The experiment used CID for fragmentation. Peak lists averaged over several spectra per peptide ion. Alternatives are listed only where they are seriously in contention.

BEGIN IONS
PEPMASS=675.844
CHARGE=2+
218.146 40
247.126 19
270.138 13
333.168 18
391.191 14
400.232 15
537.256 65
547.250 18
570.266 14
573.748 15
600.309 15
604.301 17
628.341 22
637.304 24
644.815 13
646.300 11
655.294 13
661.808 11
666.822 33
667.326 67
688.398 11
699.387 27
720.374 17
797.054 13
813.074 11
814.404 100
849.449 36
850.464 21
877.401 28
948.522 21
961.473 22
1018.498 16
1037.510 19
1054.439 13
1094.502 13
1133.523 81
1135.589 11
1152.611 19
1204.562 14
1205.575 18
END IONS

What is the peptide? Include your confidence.
RPNLFADFGN[Deamidated]AK
Assignment confidence: 99%

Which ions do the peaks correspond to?
y2 (218.146); y3 (333.168); y5 (537.256); b5 (628.341); prec-18^2+ (666.822); prec-17^2+ (667.326); b6 (699.387); b7 (814.404); b8 (961.473); b9 (1018.498); b10 (1133.523); b11 (1204.562); b11 iso1 (1205.575)

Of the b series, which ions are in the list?
b5, b6, b7, b8, b9, b10 and b11.

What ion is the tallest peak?
Ion b7 is the peak at m/z 814.404: the first 7 residues (RPNLFAD), charge 1+.

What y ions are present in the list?
y2, y3 and y5.

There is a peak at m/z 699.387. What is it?
That's b6 at m/z 699.387, in other words the first 6 residues (RPNLFA), charge 1+.